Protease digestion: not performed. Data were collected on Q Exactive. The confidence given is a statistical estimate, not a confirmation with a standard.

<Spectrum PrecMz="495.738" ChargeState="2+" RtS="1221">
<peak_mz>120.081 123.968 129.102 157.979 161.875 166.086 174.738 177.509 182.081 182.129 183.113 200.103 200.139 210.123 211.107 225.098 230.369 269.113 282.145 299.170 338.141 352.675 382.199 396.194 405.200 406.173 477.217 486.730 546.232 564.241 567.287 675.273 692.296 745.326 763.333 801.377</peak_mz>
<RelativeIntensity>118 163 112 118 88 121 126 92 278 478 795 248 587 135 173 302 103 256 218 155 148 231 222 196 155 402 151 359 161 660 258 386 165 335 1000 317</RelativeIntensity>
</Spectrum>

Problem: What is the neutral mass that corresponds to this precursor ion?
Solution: 989.461 Da, the result of (m/z minus 1.00728) times 2.

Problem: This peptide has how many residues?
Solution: Residues: 9.

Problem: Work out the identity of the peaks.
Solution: y1 +Y 182.081 | y2 +S 269.113 | y3 +H 406.173 | y5 +AS 564.241 | y6 +Q 692.296 | y7 +A 763.333 | b3 +QVA 299.170 | b8 2+ 405.200 | y5-H2O 546.232 | y6-NH3 675.273 | y6-NH3 2+ 338.141 | y7-H2O 745.326 | b2-H2O 210.123 | b2-NH3 211.107 | b3-NH3 282.145 | b6-H2O 567.287 | b7-H2O 2+ 352.675 | b8-H2O 2+ 396.194 | a2 200.139 | prec-H2O 2+ 486.730 | int. AQ 200.103 | int. SH 225.098

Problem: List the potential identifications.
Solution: QVAQASHSY
Confidence in the match: firm, 99%